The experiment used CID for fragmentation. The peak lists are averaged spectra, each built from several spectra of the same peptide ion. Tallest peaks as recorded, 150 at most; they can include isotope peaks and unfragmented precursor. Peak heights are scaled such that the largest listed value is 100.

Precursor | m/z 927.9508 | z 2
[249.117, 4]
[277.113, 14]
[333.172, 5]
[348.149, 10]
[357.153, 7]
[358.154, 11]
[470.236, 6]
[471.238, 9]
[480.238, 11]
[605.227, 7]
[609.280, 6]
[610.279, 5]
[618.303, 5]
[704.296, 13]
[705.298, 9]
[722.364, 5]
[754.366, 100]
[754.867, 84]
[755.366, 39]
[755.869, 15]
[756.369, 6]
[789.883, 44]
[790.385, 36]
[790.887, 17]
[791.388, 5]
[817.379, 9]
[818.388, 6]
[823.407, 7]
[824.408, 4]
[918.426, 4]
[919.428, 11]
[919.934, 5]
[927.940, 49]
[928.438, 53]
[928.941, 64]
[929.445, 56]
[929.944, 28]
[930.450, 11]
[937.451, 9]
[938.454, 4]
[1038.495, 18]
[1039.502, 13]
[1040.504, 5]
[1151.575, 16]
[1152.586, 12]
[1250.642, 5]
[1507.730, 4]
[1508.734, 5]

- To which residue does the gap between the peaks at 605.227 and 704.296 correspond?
  A difference of 99.069 is observed; it matches valine (V), residue mass 99.068.

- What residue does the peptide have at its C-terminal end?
  The residue is lysine (K).

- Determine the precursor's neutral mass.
  The neutral mass is 1853.887 Da, from (m/z − 1.00728) × 2.

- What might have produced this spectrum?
  FEAPC[Carbamidomethyl]VLTNTLEFADK [0.99]

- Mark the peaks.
  333.172 → y3
480.238 → y4
609.280 → y5
722.364 → y6
823.407 → y7
937.451 → y8
1038.495 → y9
1151.575 → y10
1250.642 → y11
1507.730 → y13
754.366 → y13^2
789.883 → y14^2
277.113 → b2
348.149 → b3
605.227 → b5
704.296 → b6
817.379 → b7
918.426 → b8
249.117 → a2
919.428 → prec-NH3^2
927.940 → prec^2
357.153 → int PC[Carbamidomethyl]V
470.236 → int PC[Carbamidomethyl]VL
610.279 → y5 iso1
705.298 → b6 iso1
754.867 → y13^2 iso1
755.366 → y13^2 iso2
755.869 → y13^2 iso3
790.385 → y14^2 iso1
790.887 → y14^2 iso2
791.388 → y14^2 iso3
818.388 → b7 iso1
824.408 → y7 iso1
919.934 → prec-NH3^2 iso1
928.438 → prec^2 iso1
928.941 → prec^2 iso2
929.445 → prec^2 iso3
938.454 → y8 iso1
1039.502 → y9 iso1
1040.504 → y9 iso2
1152.586 → y10 iso1
1508.734 → y13 iso1

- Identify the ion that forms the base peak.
  m/z 754.366 is assigned as y13^2, that is, the last 13 residues (PCVLTNTLEFADK), charge 2+.